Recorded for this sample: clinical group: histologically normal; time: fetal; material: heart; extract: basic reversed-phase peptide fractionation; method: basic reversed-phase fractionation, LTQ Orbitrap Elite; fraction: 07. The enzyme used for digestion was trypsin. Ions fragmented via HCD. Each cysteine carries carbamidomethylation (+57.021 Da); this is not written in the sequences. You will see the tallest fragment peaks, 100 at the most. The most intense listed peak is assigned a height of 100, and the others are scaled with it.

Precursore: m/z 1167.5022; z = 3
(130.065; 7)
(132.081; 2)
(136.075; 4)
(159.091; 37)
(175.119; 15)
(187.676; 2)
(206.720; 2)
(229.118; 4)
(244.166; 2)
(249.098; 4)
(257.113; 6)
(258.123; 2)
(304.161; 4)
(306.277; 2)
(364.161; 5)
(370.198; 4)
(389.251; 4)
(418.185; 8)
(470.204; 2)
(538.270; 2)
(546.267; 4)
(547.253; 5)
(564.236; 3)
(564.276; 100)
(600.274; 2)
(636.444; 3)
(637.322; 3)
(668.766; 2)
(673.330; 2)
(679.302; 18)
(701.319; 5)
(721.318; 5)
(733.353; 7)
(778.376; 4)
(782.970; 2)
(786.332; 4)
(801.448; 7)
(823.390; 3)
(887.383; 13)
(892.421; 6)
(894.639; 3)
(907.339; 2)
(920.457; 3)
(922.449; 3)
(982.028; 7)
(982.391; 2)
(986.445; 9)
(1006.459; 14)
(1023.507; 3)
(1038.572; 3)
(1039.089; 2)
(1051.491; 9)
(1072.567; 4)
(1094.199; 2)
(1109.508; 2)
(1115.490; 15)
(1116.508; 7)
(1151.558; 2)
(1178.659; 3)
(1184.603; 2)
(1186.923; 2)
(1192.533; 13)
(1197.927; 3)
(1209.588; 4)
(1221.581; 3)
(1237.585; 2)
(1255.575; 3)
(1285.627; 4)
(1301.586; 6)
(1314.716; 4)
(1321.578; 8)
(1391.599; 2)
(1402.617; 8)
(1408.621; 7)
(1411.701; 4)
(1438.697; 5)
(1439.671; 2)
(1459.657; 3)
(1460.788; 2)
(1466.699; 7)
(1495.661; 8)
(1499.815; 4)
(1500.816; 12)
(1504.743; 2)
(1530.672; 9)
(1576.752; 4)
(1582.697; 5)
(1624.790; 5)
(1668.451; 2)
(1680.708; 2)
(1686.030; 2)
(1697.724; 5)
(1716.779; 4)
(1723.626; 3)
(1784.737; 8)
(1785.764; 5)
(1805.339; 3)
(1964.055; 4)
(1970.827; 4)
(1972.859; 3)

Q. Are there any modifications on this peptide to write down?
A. Yes, list oxidation on M1.

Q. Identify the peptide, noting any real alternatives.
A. M[+15.9949]RNPWGEVEWTGAWSDSSSEWNNVDPYER 99%

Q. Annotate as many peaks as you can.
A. 136.075 is imm(Y) | 159.091 is imm(W) | 175.119 is y1 | 229.118 is int(EV) | 258.123 is b4^2 | 304.161 is y2 | 418.185 is b3 | 470.204 is int(PWGE) | 546.267 is y4-H2O | 547.253 is y4-NH3 | 564.276 is y4 | 637.322 is b5-CH4SO | 679.302 is y5 | 701.319 is b5 | 721.318 is b12-H2O^2 | 778.376 is y6 | 823.390 is b7-CH4SO | 887.383 is b7 | 892.421 is y7 | 922.449 is b8-CH4SO | 986.445 is b8 | 1006.459 is y8 | 1051.491 is b9-CH4SO | 1115.490 is b9 | 1192.533 is y9 | 1301.586 is b10 | 1321.578 is y10 | 1391.599 is y11-NH3 | 1402.617 is b11 | 1408.621 is y11 | 1459.657 is b12 | 1495.661 is y12 | 1530.672 is b13 | 1582.697 is y13 | 1680.708 is y14-NH3 | 1697.724 is y14 | 1716.779 is b14 | 1784.737 is y15 | 1785.764 is b15-H2O | 1970.827 is y16